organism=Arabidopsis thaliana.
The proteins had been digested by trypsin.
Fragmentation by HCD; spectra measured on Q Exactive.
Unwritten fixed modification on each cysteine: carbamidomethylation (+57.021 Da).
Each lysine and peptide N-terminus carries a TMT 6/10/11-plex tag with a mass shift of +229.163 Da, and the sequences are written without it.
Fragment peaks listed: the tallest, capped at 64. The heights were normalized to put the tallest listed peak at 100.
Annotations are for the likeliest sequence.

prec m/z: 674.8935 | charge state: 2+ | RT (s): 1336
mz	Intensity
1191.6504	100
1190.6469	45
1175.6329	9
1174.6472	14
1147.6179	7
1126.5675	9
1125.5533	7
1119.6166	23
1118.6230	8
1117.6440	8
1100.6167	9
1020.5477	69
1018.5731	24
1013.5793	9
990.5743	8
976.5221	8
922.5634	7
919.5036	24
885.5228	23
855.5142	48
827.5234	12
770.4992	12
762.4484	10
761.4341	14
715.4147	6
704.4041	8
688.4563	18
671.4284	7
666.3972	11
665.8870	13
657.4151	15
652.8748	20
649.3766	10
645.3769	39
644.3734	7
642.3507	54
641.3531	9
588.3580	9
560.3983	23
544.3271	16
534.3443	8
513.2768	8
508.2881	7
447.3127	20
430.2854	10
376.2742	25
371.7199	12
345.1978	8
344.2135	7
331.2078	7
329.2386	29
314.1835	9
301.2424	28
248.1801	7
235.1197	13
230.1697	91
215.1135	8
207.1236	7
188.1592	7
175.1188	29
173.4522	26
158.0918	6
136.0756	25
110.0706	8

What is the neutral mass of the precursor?
Evaluating 2 × (m/z − 1.00728) gives 1347.772 Da.

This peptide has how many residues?
The peptide has 11 residues.

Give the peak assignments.
- y1 +R, 175.1188
- y3 +VG, 331.2078
- y6 +PLY, 704.4041
- y7 +G, 761.4341
- y9 +GT, 919.5036
- y10 +T, 1020.5477
- b1 +V, 329.2386
- b2 +T, 430.2854
- b4 +GT, 588.3580
- b5 +G, 645.3769
- b7 +PL, 855.5142
- b8 +Y, 1018.5731
- b9 +V, 1117.6440
- y1-17, 158.0918
- y2-17, 215.1135
- y3-17, 314.1835
- a1, 301.2424
- a7, 827.5234
- parent-18^2+, 665.8870
- immonium Y, 136.0756
- intact tag, 230.1697

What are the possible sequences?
{"VTGTGPLYVGR": 0.99}
Looks chimeric with: NVTILDQSPHQLAK, charge 3, m/z 674.73; its peaks: y1 376.2742, y2 447.3127, b3 544.3271, y3 560.3983, b4 657.4151, y4 688.4563, b5 770.4992, b6 885.5228, y6 922.5634, b7 1013.5793, b8 1100.6167